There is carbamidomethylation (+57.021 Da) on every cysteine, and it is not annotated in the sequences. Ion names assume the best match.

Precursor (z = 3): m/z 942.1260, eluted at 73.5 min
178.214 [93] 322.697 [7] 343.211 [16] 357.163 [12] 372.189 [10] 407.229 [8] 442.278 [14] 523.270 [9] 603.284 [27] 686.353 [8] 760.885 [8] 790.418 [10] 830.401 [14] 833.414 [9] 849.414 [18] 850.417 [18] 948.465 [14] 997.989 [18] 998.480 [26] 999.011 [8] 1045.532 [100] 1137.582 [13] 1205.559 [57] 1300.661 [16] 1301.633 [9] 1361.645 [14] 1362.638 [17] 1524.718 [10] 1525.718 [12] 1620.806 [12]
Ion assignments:
| m/z | ion |
|---|---|
| 343.211 | y3 |
| 442.278 | y4 |
| 686.353 | y6 |
| 849.414 | y7 |
| 948.465 | y8 |
| 1045.532 | y9 |
| 523.270 | y9^2 |
| 1205.559 | y10 |
| 603.284 | y10^2 |
| 1361.645 | y12 |
| 1524.718 | y13 |
| 997.989 | y17^2 |
| 372.189 | b5 |
| 830.401 | b8 |
| 1137.582 | b11 |
| 1300.661 | b12 |
| 760.885 | b14^2 |
| 357.163 | internal VCP |
| 850.417 | y7 13C |
| 1362.638 | y12 13C |
| 1525.718 | y13 13C |
What it could be:
* AGATASK(gg)EPPLYYGVCPVYEDVPAR: 99%
Calculated monoisotopic mass: 2823.3538 Da
Mass error: +0.8 ppm
Intensity explained: 70%
Bond coverage: 13 of 24
Protein match: Ankyrin repeat and LEM domain-containing protein 2 (ANKLE2, Q86XL3)
Protein positions: 188-212
Observed mass: 2823.356 Da
Order not fixed by the main ion series: A1-A5, S6-E8, P9-L11, E20-D21, P23-R25

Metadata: The sample was sourced from Homo sapiens. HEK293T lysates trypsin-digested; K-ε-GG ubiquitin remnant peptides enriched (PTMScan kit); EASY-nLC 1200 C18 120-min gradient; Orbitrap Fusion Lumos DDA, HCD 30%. Sample conditions: strain: HEK293T; material: cells; genotype: mysterin RZ finger mutant (H4509A) overexpression; extract: K-ε-GG ubiquitin remnant peptide enrichment. Enzyme: trypsin. Acquisition details: instrument Orbitrap Fusion Lumos, fragmentation HCD.